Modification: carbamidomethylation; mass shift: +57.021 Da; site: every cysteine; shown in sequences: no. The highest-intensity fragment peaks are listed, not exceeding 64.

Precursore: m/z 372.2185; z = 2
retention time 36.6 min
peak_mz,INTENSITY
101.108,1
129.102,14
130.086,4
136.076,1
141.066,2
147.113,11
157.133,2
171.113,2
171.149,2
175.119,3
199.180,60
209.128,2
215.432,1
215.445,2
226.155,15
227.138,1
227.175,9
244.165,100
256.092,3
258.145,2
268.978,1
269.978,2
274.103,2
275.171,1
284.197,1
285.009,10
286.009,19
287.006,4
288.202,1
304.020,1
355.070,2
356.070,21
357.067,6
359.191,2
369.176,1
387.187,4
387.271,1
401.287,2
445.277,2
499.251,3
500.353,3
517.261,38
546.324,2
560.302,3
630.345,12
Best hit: LIGTDPK
Chance of being right: 99%
Lower-ranked matches: -
Error: -0.1 ppm | Matched intensity: 74% | Bond coverage: 6 of 6 | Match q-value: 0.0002
Fragment ions: 101.11 (Imm-K), 129.10 (y1-H2O), 130.09 (y1-NH3), 147.11 (y1), 171.11 (IG internal), 199.18 (a2), 226.16 (y2-H2O), 227.14 (y2-NH3), 227.18 (b2), 244.17 (y2), 256.09 (GTD-H2O internal), 274.10 (GTD internal), 284.20 (b3), 359.19 (y3), 387.19 (IGTD internal), 499.25 (y5-H2O), 517.26 (y5), 630.35 (y6)

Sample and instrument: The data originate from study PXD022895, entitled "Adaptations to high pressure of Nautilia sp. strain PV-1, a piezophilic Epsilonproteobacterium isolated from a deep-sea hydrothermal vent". Sample source (organism): Nautilia sp. PV-1. Cells lysed in Laemmli buffer with sonication and urea, SDS-PAGE gel bands trypsin-digested, peptides desalted on a precolumn and separated on a 75 µm nano column; label-free spectral counting on Q Exactive HF with nanoelectrospray. Experimental condition: strain: PV-1; material: cells; genome: NZ_CP026530. The enzyme used for digestion was trypsin. Analysis was carried out on Q Exactive HF.